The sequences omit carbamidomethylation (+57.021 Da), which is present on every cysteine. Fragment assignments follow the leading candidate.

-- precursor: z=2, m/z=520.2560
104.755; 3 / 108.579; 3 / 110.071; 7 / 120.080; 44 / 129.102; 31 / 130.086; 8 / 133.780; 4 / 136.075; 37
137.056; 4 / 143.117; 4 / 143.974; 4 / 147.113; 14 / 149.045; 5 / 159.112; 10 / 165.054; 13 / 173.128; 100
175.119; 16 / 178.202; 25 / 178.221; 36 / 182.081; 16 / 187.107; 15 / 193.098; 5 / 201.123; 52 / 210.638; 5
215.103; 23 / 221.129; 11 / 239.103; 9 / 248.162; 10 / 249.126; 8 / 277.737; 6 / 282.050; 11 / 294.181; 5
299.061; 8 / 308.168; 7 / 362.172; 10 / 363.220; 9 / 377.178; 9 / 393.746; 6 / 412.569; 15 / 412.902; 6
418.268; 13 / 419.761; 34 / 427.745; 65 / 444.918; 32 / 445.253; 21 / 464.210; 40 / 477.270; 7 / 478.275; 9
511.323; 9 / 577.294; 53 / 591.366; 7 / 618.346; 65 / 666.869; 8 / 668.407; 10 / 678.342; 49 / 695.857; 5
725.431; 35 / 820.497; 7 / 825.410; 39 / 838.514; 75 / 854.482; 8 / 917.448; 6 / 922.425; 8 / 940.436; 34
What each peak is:
175.119 y1
377.178 y3
464.210 y4
577.294 y5
678.342 y6
825.410 y7
940.436 y8
215.103 b2
362.172 b3
922.425 y8-H2O
187.107 a2
120.080 immonium F
Call: VDFTLSSDR (prob. 99%)
Molecular formula: C44H70N12O17 | Calculated mass: 1038.4982 Da | Explained intensity: 27% | Cleavages seen: 7 of 8 | Precursor neutral mass: 1038.497 Da | Order taken from the database: S7-D8
Another precursor seems to contribute: TVLGHLGITK/2 at m/z 519.82, with y1 147.113, b2 201.123, y2 248.162, y4 418.268, y6 668.407, y7 725.431, y8 838.514

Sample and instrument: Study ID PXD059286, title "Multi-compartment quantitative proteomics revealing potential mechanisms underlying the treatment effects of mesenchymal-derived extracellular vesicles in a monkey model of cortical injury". Derived from Macaca mulatta. The protease used was trypsin. Acquisition: HCD on Orbitrap Fusion Lumos.